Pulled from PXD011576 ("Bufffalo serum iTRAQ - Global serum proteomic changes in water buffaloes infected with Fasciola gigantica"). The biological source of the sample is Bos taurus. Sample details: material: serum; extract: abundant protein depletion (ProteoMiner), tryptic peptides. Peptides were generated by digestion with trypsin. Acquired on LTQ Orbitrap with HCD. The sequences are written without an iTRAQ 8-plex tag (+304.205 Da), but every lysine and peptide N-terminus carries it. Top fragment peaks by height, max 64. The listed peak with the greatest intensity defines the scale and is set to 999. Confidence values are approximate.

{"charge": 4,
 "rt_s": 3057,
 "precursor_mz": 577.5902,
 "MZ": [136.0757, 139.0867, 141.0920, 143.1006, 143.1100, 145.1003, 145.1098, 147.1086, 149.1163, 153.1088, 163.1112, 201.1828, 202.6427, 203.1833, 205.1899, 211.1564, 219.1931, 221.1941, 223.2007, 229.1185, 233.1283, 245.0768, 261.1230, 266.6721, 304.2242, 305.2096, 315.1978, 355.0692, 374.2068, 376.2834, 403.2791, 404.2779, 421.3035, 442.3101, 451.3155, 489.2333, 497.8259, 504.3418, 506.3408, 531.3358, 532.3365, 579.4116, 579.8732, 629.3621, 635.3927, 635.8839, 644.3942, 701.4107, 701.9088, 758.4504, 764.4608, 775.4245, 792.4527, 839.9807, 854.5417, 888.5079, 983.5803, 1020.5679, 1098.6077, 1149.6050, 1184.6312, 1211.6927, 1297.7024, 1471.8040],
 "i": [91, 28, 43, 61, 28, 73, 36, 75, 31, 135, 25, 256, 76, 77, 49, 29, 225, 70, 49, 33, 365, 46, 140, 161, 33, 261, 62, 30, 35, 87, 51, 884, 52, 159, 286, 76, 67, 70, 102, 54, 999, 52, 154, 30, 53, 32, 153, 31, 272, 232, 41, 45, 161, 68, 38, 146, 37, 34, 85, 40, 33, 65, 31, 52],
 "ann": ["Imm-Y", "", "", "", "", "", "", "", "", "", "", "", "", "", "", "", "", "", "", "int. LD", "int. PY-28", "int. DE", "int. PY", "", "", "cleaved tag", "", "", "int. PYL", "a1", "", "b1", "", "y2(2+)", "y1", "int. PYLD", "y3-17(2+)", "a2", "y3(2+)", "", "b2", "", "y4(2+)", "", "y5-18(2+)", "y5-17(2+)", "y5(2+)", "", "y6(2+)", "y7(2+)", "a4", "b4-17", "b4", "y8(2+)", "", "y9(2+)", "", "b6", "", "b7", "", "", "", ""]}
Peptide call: VQPYLDEFQKK [very strong, 99%]
Modifications: only the fixed ones
Bond coverage: 10 of 10
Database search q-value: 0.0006
From protein: Apolipoprotein A-I (APOA1, P15497)
Location: 120-130
Measured neutral mass: 2306.332 Da